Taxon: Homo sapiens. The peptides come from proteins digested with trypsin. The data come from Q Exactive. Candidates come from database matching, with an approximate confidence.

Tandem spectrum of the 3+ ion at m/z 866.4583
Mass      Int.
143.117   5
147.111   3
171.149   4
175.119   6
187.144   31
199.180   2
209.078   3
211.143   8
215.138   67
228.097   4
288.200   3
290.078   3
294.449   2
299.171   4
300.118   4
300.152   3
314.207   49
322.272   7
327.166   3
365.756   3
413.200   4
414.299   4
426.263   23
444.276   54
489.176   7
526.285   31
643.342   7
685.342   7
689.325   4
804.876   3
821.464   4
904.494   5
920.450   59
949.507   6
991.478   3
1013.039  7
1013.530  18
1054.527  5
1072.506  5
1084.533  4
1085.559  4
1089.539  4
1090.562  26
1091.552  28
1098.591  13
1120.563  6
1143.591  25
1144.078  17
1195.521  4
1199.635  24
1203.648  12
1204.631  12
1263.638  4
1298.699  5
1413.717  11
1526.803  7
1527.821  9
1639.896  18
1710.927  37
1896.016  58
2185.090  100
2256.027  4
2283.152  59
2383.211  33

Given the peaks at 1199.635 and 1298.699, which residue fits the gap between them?
The peaks are 99.064 apart, matching valine (V) with residue mass 99.068.

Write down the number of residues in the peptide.
23 residues in total.

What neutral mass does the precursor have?
2596.353 Da, obtained as 3 × (m/z − 1.00728).

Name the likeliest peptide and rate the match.
* TLVVC(cam)EGQALLDVTH(cam)SELTVTVR, probability 90%

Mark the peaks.
175.119 (y1), 187.144 (a2), 215.138 (b2), 290.078 (C(cam)E internal), 314.207 (b3), 904.494 (y8), 1013.039 (y18++), 1054.527 (b10-NH3), 1084.533 (y19-NH3++), 1098.591 (y9), 1199.635 (y10), 1298.699 (y11), 1413.717 (y12), 1526.803 (y13), 1639.896 (y14), 1710.927 (y15), 1896.016 (y17), 2185.090 (y19), 2383.211 (y21)

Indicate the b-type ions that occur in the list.
b2 and b3.